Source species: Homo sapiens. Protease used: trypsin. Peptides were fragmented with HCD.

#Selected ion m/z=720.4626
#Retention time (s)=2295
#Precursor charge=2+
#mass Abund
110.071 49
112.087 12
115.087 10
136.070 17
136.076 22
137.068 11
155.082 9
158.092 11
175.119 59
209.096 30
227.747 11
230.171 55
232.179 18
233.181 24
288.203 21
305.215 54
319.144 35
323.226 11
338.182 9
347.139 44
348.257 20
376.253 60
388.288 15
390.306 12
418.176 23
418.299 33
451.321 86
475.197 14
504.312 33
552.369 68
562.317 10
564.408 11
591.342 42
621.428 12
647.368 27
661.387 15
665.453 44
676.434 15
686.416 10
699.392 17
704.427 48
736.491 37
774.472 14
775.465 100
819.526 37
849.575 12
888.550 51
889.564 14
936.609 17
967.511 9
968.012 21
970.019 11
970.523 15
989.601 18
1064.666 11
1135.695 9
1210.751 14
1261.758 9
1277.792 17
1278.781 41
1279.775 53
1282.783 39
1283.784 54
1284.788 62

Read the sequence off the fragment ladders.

Neutral precursor mass: 1438.911 Da, from m/z 720.4626 at charge 2+.

For the y series, read from the C-terminus and start from water plus a proton (19.018):
y1 451.321: +432.303 = K(+304.21)
y2 552.369: +101.048 = T
y3 665.453: +113.084 = L/I
y4 736.491: +71.038 = A
y5 849.575: +113.084 = L/I
y6 936.609: +87.034 = S
y7 1064.666: +128.057 = Q
Intact peptide (MH+) less the final y ion: 375.25 = A with the terminal +304.21

Here is the b series, read from the N-terminus and starting from a proton (1.007):
b1 376.253: +375.246 = A with the terminal +304.21
b2 504.312: +128.059 = Q
b3 591.342: +87.030 = S
b4 704.427: +113.085 = L/I
b5 775.465: +71.038 = A
b6 888.550: +113.085 = L/I
b7 989.601: +101.051 = T
Taking water and the last b ion from MH+ leaves 432.31 = K(+304.21)

The spectrum is assigned to (+304.21)-AQSLAITK(+304.21), calculated mass 1438.900 Da. These steps cannot tell L from I.

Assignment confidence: probable
Annotation:
775.465  b(5)
451.321  y(1)
552.369  y(2)
376.253  b(1)
305.215  whole tag
888.550  b(6)
704.427  b(4)
665.453  y(3)
591.342  b(3)
736.491  y(4)
504.312  b(2)
348.257  a(1)
989.601  b(7)
936.609  y(6)
676.434  a(4)
849.575  y(5)
1064.666  y(7)
686.416  b(4)-H2O